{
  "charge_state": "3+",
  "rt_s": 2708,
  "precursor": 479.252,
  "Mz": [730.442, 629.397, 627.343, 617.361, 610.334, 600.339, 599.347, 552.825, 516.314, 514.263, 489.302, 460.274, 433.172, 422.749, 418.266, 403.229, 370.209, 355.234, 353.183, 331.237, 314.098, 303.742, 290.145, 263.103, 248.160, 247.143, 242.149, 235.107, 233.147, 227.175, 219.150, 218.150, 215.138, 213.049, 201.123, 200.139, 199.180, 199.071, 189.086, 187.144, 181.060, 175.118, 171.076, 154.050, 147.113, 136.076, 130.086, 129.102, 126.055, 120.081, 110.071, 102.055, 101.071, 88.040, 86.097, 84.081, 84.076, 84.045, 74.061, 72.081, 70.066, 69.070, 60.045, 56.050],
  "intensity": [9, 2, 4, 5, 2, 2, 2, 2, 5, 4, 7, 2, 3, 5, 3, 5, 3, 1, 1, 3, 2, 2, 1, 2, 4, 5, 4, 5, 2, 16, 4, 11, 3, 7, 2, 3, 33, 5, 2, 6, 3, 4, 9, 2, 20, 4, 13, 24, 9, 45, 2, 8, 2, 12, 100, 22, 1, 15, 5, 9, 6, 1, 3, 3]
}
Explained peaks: y1+ +K 147.113, y1++ 74.061, y2+ +A 218.150, y3+ +I 331.237, y4+ +E 460.274, y7++ +LRD 422.749, y9++ +FI 552.825, y10++ +D 610.334, y1-H2O+ 129.102, y1-NH3+ 130.086, y2-H2O+ 200.139, y2-NH3+ 201.123, b2-H2O+ 199.071, b3-H2O+ 314.098, a1+ 102.055, a2+ 189.086, int. DF-CO 235.107, int. DF 263.103, int. LRDE 514.263, S immonium 60.045, E-H2O immonium 84.045, K-NH3 immonium 84.081, L/I immonium 86.097, D immonium 88.040, F immonium 120.081
Peptide: ESDFILRDEIAK
Reliability: confident, 99%
Mods: none; Calculated mass: 1434.7355 Da; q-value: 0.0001; Precursor neutral mass: 1434.734 Da; Residues the ladder does not order: E1-S2, F4-I5, L6-D8
Further peaks fit a co-eluting peptide: LLLQAGITK, 2+, precursor 478.81. Ions: b2+ 227.175, y2+ 248.160, y4+ 418.266, y5+ 489.302, y6+ 617.361, y7+ 730.442

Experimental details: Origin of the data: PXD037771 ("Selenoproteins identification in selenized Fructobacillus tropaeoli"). The sample was obtained from Fructobacillus tropaeoli. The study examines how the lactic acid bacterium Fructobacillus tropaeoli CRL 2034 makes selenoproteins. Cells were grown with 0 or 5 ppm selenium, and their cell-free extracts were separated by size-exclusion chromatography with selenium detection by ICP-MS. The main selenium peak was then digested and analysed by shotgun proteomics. Conditions of this sample: strain: CRL 2034; material: cell-free extract; medium: MRSf; time: 24 h growth; extract: size-exclusion chromatography selenium peak fraction, trypsin digest. The peptides come from proteins digested with trypsin. Data were collected with HCD fragmentation on Q Exactive HF.